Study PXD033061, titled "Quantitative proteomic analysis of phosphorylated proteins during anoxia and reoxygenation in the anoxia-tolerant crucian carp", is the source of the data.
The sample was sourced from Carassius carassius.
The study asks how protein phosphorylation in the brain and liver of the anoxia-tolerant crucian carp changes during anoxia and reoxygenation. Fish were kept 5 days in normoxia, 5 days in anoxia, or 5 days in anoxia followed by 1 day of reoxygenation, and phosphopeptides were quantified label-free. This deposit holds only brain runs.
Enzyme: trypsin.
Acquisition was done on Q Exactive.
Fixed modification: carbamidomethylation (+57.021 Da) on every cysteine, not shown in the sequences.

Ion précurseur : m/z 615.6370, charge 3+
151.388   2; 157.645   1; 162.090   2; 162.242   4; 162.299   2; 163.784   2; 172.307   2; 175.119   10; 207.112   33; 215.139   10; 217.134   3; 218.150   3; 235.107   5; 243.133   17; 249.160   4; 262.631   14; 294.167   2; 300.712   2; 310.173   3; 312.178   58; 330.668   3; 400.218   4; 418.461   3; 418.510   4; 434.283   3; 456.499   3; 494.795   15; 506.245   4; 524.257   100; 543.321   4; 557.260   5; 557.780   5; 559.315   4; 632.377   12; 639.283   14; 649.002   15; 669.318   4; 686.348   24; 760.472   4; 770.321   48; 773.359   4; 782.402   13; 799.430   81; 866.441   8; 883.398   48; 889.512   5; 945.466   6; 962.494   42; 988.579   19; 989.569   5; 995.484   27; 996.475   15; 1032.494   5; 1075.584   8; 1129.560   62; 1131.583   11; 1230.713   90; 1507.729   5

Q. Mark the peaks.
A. 175.119 = y1; 262.631 = y4^2; 294.167 = y2-H2O; 312.178 = y2; 400.218 = b7^2; 506.245 = y4-H2O; 524.257 = y4; 639.283 = y5; 669.318 = b6-NH3; 686.348 = b6; 770.321 = y6; 782.402 = b7-NH3; 799.430 = b7; 883.398 = y7; 945.466 = b8-NH3; 962.494 = b8; 1075.584 = b9

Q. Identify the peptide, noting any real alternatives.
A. KVEQSNLYIMDPDHR [0.99]

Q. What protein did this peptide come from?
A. AP-3 complex subunit beta (LOC113075115, A0A6P6N5P4, Carassius auratus), residues 290 to 304.